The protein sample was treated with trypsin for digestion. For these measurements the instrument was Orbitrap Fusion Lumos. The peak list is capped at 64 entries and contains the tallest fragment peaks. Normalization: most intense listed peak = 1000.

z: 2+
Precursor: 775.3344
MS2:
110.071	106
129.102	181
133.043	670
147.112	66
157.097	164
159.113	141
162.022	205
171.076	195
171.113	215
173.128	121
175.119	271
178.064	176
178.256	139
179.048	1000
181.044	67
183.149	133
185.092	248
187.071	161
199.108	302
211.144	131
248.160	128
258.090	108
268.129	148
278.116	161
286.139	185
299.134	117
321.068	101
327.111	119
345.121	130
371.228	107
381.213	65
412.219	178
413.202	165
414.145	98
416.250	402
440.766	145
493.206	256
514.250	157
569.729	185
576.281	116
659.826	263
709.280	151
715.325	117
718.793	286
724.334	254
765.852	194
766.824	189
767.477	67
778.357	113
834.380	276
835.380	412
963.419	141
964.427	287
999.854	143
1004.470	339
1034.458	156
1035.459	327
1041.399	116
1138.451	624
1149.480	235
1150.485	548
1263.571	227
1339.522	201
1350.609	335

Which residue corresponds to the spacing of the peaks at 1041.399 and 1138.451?
Difference 97.052, in line with proline (P) (residue mass 97.053).

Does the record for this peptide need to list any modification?
Yes. To report: carbamidomethylation on C6, deamidation on N10 and carbamidomethylation on C12.

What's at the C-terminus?
Lysine (K)

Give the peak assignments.
147.112 y1
493.206 y4
709.280 y6
1041.399 y9
1138.451 y10
569.729 y10++
1339.522 y12
718.793 y13++
211.144 b2
412.219 b4
129.102 y1-H2O
183.149 a2
766.824 p-NH3++
133.043 Imm-C(cam)

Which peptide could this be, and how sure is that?
LPSNPC(+57.02)ATTN(+0.98)AC(+57.02)DK
Confidence: 0.98

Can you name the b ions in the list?
b2 and b4.

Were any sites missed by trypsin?
No, none.

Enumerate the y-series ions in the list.
y1, y4, y6, y9, y10, y12 and y13.